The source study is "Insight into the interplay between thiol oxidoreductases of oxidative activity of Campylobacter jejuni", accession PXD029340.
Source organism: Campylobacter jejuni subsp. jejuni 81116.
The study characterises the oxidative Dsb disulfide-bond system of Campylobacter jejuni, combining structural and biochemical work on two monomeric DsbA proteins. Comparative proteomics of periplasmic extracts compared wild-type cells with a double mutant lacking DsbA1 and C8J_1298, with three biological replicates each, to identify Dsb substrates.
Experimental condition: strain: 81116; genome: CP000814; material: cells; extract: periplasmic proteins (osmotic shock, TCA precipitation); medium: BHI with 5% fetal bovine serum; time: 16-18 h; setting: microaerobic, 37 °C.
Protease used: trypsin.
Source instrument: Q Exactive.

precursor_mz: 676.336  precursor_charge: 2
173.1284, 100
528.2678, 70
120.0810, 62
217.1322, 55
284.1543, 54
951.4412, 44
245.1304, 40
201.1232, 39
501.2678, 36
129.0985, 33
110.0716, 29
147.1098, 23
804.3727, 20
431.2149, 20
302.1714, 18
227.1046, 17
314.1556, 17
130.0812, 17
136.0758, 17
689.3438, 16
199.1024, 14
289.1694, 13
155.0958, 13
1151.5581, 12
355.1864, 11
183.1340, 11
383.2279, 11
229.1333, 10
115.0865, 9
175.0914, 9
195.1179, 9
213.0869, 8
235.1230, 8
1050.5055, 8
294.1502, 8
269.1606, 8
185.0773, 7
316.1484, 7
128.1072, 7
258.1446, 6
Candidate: SITVFDSTPDAAK - 90%
Mods: none; Chemical formula: C59H94N14O22; Theoretical neutral mass: 1350.6667 Da; Backbone bonds with an ion: 6 of 12; Precursor neutral mass: 1350.657 Da; Residues whose order the peaks leave open: S1-I2, S7-T8, P9-K13
Fragment ions: 120.0810 [imm(F)], 173.1284 [a2], 201.1232 [b2], 302.1714 [b3], 383.2279 [b4-H2O], 501.2678 [y5], 689.3438 [y7], 804.3727 [y8], 951.4412 [y9], 1050.5055 [y10], 1151.5581 [y11]